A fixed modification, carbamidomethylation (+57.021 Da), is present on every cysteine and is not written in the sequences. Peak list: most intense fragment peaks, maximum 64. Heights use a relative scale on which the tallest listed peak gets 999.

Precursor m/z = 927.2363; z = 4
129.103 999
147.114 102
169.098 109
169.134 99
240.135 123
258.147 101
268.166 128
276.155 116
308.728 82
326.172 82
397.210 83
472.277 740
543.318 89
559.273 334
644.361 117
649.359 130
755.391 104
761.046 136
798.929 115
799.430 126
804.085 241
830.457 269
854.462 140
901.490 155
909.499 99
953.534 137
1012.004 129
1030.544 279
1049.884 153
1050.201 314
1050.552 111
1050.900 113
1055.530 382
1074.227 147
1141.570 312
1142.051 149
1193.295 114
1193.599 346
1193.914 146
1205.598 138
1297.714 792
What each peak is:
- 129.103: y1-H2O
- 147.114: y1
- 169.098: int AP
- 258.147: y2-H2O
- 268.166: int APV
- 276.155: y2
- 326.172: int PVE
- 397.210: int EAPV
- 472.277: y4
- 543.318: y5
- 559.273: b5
- 644.361: y6
- 649.359: y13²⁺
- 755.391: b7
- 761.046: b20³⁺
- 798.929: b14²⁺
- 799.430: b14²⁺ 13C
- 830.457: y8
- 854.462: b8
- 901.490: y9
- 953.534: b9
- 1012.004: b18²⁺
- 1030.544: y10
- 1049.884: y29³⁺
- 1055.530: y20²⁺
- 1193.295: y33³⁺
- 1193.599: b11-H2O
- 1297.714: y13
Plausible peptides:
1. KTEEAPVVVEEEKKPEAEEEKPAVEASVTAPVEK: 0.99
Modifications: none; Elemental formula: C161H265N39O60; Calculated mass: 3704.8884 Da; Precursor mass error: +7.5 ppm; Explained intensity: 76%; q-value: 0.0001; Precursor neutral mass: 3704.916 Da

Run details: In terms of species, the sample is from Arabidopsis thaliana. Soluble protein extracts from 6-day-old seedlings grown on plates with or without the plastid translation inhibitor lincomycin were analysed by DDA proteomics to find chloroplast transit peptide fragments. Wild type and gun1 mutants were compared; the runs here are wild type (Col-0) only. Sample conditions: strain: Col-0; genotype: wild type; material: seedlings (cotyledons); treatment: lincomycin; time: 6 days after sowing; extract: soluble protein fraction. Enzyme: trypsin. MS used: Q Exactive.